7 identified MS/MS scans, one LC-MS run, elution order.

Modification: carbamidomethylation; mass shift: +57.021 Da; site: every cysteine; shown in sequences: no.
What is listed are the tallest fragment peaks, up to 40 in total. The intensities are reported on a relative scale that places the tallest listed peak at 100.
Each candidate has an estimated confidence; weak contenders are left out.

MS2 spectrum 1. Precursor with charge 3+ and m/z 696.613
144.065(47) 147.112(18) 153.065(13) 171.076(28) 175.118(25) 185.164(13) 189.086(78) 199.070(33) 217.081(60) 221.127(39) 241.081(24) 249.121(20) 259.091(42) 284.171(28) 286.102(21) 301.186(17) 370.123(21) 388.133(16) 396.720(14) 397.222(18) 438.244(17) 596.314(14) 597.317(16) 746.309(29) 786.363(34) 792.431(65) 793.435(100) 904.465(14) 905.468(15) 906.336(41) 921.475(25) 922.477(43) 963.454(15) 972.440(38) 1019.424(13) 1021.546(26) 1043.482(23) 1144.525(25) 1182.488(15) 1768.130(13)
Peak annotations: 147.11 [y1] | 189.09 [a2] | 199.07 [b2-18] | 217.08 [b2] | 284.17 [y2] | 746.31 [b6] | 906.34 [b7] | 1019.42 [y8] | 1182.49 [b9]
Best candidate: TDQQCICYLCSMDEHK
Posterior probability: 90%
Backbone bonds with an ion: 7 of 15

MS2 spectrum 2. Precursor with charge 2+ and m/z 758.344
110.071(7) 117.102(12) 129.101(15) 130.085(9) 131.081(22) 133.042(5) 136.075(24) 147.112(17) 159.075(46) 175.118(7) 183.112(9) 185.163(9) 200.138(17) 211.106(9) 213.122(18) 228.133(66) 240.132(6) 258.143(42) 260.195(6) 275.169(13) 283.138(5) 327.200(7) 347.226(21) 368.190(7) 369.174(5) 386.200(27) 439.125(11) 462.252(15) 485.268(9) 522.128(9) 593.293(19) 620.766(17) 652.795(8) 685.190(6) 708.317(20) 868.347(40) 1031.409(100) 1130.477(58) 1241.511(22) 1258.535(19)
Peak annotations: 129.10 [y1-18] | 130.09 [y1-17] | 131.08 [a2] | 133.04 [imm(C(cam))] | 136.08 [imm(Y)] | 147.11 [y1] | 159.08 [b2] | 200.14 [internal VQ-28] | 228.13 [internal VQ] | 240.13 [b3-18] | 258.14 [b3] | 260.20 [y2] | 327.20 [internal VQV] | 347.23 [y3] | 368.19 [b4-18] | 369.17 [b4-17] | 386.20 [b4] | 439.13 [internal YCD] | 462.25 [y4] | 485.27 [b5] | 522.13 [internal CDMD] | 593.29 [y5] | 620.77 [y10-18(2+)] | 708.32 [y6] | 868.35 [y7] | 1031.41 [y8] | 1130.48 [y9] | 1241.51 [y10-17] | 1258.54 [y10]
Best candidate: SAVQVYCDMDSLK
Posterior probability: 99%
Backbone bonds with an ion: 11 of 12; Species: Sparus aurata

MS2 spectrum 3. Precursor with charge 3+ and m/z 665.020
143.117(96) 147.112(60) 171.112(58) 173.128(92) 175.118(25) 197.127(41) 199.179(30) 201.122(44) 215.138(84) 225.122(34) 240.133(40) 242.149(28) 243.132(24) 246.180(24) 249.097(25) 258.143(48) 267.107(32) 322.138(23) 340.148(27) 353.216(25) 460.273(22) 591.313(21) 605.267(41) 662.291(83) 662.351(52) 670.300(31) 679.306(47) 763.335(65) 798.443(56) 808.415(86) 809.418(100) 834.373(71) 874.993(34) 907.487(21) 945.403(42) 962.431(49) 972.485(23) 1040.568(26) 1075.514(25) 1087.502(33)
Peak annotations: 143.12 [a2] | 147.11 [y1] | 171.11 [b2] | 240.13 [b3-18] | 258.14 [b3] | 322.14 [internal TGY] | 353.22 [b4-18] | 605.27 [y5] | 662.29 [y6] | 763.34 [y7] | 834.37 [y8] | 945.40 [y9-17] | 962.43 [y9] | 1075.51 [y10]
Best candidate: AVSILTGYLIQATGPNSCK
Posterior probability: 99%
Backbone bonds with an ion: 9 of 18; Species: Sparus aurata

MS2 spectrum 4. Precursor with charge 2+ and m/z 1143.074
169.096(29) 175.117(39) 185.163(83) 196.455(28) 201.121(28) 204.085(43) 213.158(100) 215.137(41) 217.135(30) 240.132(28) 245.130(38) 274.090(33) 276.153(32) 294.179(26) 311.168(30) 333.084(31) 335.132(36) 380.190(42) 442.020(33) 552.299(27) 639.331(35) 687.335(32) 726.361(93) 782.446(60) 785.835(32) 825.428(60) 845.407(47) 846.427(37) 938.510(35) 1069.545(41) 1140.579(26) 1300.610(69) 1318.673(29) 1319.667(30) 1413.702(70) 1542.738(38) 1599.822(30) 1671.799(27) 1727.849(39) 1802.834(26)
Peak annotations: 185.16 [a2] | 213.16 [b2] | 217.14 [internal ML-28] | 245.13 [internal ML] | 276.15 [y2] | 552.30 [y4] | 639.33 [y5] | 726.36 [y6] | 825.43 [y7] | 938.51 [y8] | 1069.55 [y9] | 1140.58 [y10] | 1300.61 [y11] | 1413.70 [y12] | 1542.74 [y13]
Best candidate: VIVDSTQELCAMLVSSYIEK
Posterior probability: 99%
Backbone bonds with an ion: 12 of 19; Species: Sparus aurata

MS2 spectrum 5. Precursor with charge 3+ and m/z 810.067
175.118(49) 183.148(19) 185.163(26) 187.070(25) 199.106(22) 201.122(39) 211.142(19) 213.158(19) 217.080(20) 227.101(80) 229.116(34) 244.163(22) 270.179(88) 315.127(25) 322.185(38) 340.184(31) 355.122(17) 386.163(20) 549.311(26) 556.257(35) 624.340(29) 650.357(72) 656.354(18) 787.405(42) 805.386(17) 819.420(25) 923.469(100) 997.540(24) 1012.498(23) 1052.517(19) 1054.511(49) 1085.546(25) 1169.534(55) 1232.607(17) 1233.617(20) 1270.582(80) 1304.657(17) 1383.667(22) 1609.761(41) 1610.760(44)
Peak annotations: 175.12 [y1] | 185.16 [internal VL-28] | 199.11 [internal PE-28] | 201.12 [internal VE-28] | 213.16 [internal VL] | 217.08 [internal ES] | 227.10 [internal PE] | 229.12 [internal VE] | 270.18 [b3] | 322.19 [y2] | 340.18 [internal PEI] | 549.31 [y4] | 556.26 [internal PEITD] | 650.36 [y5] | 656.35 [b7] | 805.39 [y13(2+)] | 819.42 [b8] | 923.47 [y7] | 1054.51 [y8] | 1169.53 [y9] | 1270.58 [y10] | 1383.67 [y11] | 1609.76 [y13] | 1610.76 [y13 M+1]
Best candidate: GVLVESAYPEITDMICTNIFR
Posterior probability: 99%
Backbone bonds with an ion: 12 of 20; Species: Sparus aurata

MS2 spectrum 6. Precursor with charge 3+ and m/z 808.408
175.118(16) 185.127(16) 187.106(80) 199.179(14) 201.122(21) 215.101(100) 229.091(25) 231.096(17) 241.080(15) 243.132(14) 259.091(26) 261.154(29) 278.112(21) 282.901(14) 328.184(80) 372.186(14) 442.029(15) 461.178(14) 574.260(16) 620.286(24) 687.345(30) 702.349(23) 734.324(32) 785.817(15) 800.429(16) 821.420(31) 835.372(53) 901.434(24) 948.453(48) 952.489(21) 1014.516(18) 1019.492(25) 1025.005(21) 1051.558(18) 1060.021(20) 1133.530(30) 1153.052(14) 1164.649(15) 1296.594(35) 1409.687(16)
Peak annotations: 185.13 [internal AL] | 187.11 [a2] | 215.10 [b2] | 231.10 [internal TE] | 241.08 [internal EE-18] | 259.09 [internal EE] | 261.15 [y2] | 278.11 [internal YN] | 328.18 [b3] | 372.19 [y3-18] | 461.18 [internal CTAQ] | 620.29 [y5] | 702.35 [b6] | 734.32 [y6] | 835.37 [y7] | 901.43 [b8] | 948.45 [y8] | 1014.52 [b9] | 1019.49 [y9] | 1133.53 [y10] | 1296.59 [y11] | 1409.69 [y12]
Best candidate: DVIICTAQILYNALTNTEENK
Posterior probability: 99%
Backbone bonds with an ion: 13 of 20; Species: Sparus aurata

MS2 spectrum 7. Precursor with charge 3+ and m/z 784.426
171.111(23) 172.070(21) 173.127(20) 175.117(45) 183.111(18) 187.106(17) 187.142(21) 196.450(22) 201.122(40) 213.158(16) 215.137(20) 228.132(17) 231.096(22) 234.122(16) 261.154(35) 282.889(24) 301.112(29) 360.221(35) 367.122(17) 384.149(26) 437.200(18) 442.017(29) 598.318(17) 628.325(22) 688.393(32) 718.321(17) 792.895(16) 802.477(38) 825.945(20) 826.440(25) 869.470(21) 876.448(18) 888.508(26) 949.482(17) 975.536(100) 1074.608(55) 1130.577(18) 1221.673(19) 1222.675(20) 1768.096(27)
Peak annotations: 171.11 [internal LG] | 172.07 [b2] | 173.13 [internal SI-28] | 183.11 [internal SI-18] | 187.11 [internal VS] | 187.14 [internal TL-28] | 201.12 [internal SI] | 213.16 [internal LV] | 215.14 [internal TL] | 228.13 [internal IN] | 231.10 [internal ET] | 261.15 [y2] | 301.11 [b3] | 360.22 [y3] | 384.15 [b4-18] | 628.33 [b6] | 688.39 [y6] | 869.47 [b9] | 888.51 [y8] | 975.54 [y9] | 1074.61 [y10] | 1130.58 [b11] | 1221.67 [y11] | 1222.68 [y11 M+1]
Best candidate: NGETLLGAINFFVSSINTLVNK
Posterior probability: 99%
Backbone bonds with an ion: 11 of 21; Species: Sparus aurata

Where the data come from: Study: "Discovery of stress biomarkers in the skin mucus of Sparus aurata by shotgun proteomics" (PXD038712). Material from Sparus aurata was analysed. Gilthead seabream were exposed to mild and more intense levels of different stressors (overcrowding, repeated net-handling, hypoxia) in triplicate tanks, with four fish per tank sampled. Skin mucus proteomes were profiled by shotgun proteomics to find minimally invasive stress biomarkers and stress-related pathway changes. Sample conditions: material: skin mucus; treatment: repeated net-handling. Proteins were proteolysed with trypsin. What were the spectra measured on? Q Exactive.